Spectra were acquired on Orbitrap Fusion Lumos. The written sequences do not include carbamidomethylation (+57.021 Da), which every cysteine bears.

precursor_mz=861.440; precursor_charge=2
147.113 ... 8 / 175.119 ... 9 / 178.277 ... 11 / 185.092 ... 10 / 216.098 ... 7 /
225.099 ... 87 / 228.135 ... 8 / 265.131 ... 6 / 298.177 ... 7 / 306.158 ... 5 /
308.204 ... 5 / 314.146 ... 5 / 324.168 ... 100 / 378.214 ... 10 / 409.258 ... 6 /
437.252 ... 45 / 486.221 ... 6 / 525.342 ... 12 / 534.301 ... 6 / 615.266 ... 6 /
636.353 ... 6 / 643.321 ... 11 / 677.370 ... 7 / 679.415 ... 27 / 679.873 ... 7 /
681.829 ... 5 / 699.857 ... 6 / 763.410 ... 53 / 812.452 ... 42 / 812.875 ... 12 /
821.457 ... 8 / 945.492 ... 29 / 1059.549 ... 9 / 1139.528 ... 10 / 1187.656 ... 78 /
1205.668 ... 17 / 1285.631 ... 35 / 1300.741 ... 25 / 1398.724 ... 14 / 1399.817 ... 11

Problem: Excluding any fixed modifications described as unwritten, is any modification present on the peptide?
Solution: Yes, record phosphorylation on S9.

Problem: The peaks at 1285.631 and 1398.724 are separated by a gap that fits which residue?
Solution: Measured gap 113.093 versus residue mass 113.084: a match to leucine or isoleucine (L/I).

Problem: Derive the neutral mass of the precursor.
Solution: 1720.865 Da; that is (m/z − 1.00728) times 2.

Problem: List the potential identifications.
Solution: SHVLPEGRS[Phospho]PGPPALK
How sure: firm

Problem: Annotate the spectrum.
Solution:
147.113	y1
525.342	y5
679.415	y7
1285.631	y12
643.321	y12++
1398.724	y13
699.857	y13++
225.099	b2
324.168	b3
437.252	b4
534.301	b5
1187.656	y12-H3PO4
1300.741	y13-H3PO4
1399.817	y14-H3PO4
306.158	b3-H2O
945.492	b9-H3PO4
409.258	a4
812.452	parent-H3PO4++

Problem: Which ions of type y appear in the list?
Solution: y1, y5, y7, y12 and y13.

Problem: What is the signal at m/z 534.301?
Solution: m/z 534.301 = b5; the first 5 residues (SHVLP), charge 1+.

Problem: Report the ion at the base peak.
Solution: At m/z 324.168: b3, corresponding to the first 3 residues (SHV), charge 1+.